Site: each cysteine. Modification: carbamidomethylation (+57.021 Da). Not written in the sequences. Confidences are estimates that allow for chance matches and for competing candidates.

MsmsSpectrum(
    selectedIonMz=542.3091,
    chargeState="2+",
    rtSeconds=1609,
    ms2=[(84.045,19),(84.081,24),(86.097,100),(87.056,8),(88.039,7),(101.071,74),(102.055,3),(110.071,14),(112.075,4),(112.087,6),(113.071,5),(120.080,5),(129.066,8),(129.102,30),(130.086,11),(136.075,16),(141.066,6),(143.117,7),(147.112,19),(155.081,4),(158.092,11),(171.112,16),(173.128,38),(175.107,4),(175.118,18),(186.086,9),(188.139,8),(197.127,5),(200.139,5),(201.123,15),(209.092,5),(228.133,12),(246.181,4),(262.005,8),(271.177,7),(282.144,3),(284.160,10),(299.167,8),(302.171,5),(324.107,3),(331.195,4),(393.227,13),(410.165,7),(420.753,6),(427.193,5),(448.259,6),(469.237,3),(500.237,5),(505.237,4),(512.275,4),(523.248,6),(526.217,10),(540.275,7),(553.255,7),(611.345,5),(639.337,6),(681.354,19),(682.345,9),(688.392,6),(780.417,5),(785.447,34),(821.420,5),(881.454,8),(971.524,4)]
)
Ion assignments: 147.112 y1, 246.181 y2, 688.392 y7, 785.447 y8, 393.227 y8^2, 171.112 b2, 299.167 b3, 129.102 y1-H2O, 130.086 y1-NH3, 282.144 b3-NH3, 821.420 b9-NH3, 143.117 a2, 271.177 a3, 427.193 int(PGGTN), 540.275 int(PGGTNL), 84.045 Imm-Q-NH3, 84.081 Imm-K-NH3, 86.097 Imm-L/I, 87.056 Imm-N, 101.071 Imm-Q
Best match: IGQPGGTNLVK
Certainty: 0.99
Not ruled out: -
Mods: none
Theoretical neutral mass: 1082.6084 Da
Mass error: -4.4 ppm
Explained intensity: 53%
Bond coverage: 5 of 10
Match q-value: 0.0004
Protein match: Pyruvate kinase (pykA, A0A0K2GA77)
Location: 467-477
Order taken from the database: I1-G2, G5-L9

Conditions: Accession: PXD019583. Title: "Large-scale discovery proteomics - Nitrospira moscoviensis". organism=Nitrospira moscoviensis. Recorded for this sample: run type: fraction series; strain: M-1; genome: NZ_CP011801.1; material: cells; medium: NOB mineral salts medium with nitrite; setting: membrane bioreactor, steady state; extract: soluble protein fraction, high pH reversed-phase fractionated; fraction: high pH fraction 3. Digestion: trypsin. MS instrument: Q Exactive.